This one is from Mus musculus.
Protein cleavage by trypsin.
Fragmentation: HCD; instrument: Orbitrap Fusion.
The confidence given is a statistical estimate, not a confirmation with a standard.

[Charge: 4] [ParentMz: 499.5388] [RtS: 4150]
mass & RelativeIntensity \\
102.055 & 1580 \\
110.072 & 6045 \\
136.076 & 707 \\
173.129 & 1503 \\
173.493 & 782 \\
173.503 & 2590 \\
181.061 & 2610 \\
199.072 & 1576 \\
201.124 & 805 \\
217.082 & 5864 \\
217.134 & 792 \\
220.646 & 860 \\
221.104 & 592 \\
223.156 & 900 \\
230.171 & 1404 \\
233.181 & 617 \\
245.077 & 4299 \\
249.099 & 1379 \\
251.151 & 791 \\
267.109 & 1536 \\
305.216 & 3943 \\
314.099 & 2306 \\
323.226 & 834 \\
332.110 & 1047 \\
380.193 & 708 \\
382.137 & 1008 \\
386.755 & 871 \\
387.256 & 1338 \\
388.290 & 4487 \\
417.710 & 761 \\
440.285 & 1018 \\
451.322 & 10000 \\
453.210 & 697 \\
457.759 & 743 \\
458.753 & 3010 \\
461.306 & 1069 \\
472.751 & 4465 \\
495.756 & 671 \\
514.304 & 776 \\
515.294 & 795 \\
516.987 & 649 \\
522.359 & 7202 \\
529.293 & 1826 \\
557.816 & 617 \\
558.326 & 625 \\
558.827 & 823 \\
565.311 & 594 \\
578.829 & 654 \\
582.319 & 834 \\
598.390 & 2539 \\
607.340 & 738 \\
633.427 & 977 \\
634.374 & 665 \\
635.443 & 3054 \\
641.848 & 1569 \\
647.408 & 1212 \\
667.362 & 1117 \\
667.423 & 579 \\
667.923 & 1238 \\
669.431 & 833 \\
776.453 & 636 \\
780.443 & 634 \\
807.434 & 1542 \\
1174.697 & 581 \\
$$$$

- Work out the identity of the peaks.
  451.322 -> y1 | 110.072 -> imm H | 472.751 -> b6^2+ | 305.216 -> cleaved tag | 598.390 -> y2 | 529.293 -> b7^2+ | 641.848 -> b10-18^2+ | 807.434 -> b5 | 440.285 -> a1 | 582.319 -> b3 | 607.340 -> b9^2+ | 136.076 -> imm Y | 578.829 -> b8^2+

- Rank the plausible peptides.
  - [+304.2071]-YGGPQHIVGSPFK[+304.2071]: 99%

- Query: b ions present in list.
  b3, b5, b6, b7, b8 and b9.